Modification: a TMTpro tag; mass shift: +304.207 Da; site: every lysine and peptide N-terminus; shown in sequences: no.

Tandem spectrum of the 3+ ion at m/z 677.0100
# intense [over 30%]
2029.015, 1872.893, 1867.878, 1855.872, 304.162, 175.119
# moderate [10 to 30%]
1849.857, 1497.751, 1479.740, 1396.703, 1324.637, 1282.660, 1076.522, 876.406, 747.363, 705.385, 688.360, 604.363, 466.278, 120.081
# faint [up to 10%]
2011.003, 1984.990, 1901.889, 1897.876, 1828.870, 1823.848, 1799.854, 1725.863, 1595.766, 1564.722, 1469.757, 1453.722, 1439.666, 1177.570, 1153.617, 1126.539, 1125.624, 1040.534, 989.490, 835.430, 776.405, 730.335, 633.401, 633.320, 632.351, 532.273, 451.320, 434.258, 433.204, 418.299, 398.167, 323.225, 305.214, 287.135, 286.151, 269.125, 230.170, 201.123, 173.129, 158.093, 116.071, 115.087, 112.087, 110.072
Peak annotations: 112.087 (immonium R-NH3), 120.081 (immonium F), 158.093 (y1-NH3), 173.129 (internal SL-CO), 175.119 (y1), 201.123 (internal SL), 286.151 (y2-H2O), 287.135 (y2-NH3), 304.162 (y2), 305.214 (tag ion), 433.204 (y3), 434.258 (b1), 532.273 (y4), 633.320 (y5), 688.360 (b3-NH3), 705.385 (b3), 730.335 (y6-NH3), 747.363 (y6), 835.430 (b4-NH3), 876.406 (y7), 989.490 (y8), 1040.534 (b6), 1076.522 (y9), 1125.624 (a7), 1153.617 (b7), 1177.570 (y10), 1282.660 (b8), 1324.637 (y11), 1396.703 (b9), 1439.666 (y12), 1469.757 (a10), 1479.740 (b10-H2O), 1497.751 (b10), 1595.766 (y13), 1725.863 (b12), 2029.015 (prec)
ID: ERDFTSLENTVEER
Match confidence: 99%
Modifications: only the fixed ones
Molecular formula: C79[13C]7H138N22[15N]2O32
Bonds covered: 13 of 13
Protein's organism: Homo sapiens
Observed mass: 2028.008 Da

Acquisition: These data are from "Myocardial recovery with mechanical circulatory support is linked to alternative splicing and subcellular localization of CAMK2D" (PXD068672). Source species: Homo sapiens. SP3 digestion with Lys-C/trypsin, serial TiO2 then Fe-NTA phosphopeptide enrichment, TMTpro labelling, high-pH reversed-phase fractionation into 12 fractions, nanoLC C18 on Q Exactive HF-X, MS2 by HCD. Experimental condition: material: left ventricular myocardium. The digesting enzyme was trypsin. Measured on Q Exactive HF-X. Multiply charged fragments may be listed at their singly charged m/z, since the data were charge-deconvoluted.